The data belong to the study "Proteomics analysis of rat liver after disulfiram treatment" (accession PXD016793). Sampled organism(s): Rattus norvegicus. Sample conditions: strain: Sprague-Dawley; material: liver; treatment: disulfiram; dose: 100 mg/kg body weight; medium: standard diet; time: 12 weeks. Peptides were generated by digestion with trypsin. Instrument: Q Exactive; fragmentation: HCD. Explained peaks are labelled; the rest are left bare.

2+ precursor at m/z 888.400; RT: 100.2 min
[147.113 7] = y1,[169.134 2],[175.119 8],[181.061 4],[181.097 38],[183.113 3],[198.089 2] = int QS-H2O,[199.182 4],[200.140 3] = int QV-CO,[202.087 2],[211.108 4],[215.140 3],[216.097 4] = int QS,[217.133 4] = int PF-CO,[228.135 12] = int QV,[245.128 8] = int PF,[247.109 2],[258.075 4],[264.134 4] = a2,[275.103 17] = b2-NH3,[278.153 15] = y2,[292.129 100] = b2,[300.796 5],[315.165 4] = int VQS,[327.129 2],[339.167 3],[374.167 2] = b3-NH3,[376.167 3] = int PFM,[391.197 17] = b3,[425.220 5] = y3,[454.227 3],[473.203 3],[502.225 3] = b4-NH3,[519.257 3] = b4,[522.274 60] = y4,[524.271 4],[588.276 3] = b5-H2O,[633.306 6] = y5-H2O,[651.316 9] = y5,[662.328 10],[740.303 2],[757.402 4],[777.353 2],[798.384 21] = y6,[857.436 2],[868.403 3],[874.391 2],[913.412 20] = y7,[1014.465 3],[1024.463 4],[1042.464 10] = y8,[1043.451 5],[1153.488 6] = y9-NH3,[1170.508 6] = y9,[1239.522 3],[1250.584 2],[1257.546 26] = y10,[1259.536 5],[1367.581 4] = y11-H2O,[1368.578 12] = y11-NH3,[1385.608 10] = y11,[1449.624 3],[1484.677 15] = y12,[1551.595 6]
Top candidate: YQVQSQEN[Deamidated]FEPFMK [high]
Elemental formula: C80H114N18O26S | Bond coverage: 12 of 13 | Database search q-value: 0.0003 | Protein match: Fatty acid-binding protein, liver (Fabp1, P02692) | Protein positions: 7-20 | Organism: Rattus norvegicus